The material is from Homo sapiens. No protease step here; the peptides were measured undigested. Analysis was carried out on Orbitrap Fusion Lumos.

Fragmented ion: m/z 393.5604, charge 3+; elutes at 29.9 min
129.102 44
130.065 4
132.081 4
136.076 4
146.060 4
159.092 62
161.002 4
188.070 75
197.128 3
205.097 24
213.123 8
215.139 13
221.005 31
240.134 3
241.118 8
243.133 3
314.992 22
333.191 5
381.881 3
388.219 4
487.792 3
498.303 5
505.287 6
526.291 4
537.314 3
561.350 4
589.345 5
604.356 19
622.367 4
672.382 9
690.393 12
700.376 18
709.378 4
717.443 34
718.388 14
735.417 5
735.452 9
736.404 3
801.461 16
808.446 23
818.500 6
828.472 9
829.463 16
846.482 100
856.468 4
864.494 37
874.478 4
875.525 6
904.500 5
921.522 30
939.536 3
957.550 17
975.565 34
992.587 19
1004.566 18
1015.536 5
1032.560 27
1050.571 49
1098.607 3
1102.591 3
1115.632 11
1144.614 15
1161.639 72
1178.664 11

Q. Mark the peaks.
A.
* 205.097 = y_1 +W
* 333.191 = y_2 +K
* 709.378 = y_5 +RGY
* 808.446 = y_6 +V
* 921.522 = y_7 +I
* 1050.571 = y_8 +E
* 846.482 = b_7
* 487.792 = b_8^2 +K
* 904.500 = y_7-17
* 1032.560 = y_8-18
* 240.134 = b_2-18
* 241.118 = b_2-17
* 828.472 = b_7-18
* 829.463 = b_7-17
* 957.550 = b_8-17
* 1178.664 = prec
* 498.303 = int(EIVR)
* 505.287 = int(RGYK)
* 136.076 = imm Y
* 159.092 = imm W

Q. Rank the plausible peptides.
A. KEIVRGYKW (0.99)

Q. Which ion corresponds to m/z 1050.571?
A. The signal at m/z 1050.571 corresponds to y_8, namely the last 8 residues (EIVRGYKW), charge 1+.

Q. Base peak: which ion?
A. It is b_7 at m/z 846.482: the first 7 residues (KEIVRGY), charge 1+.

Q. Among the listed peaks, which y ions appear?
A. y1, y2, y5, y6, y7 and y8.

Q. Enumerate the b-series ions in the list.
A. b7 and b8.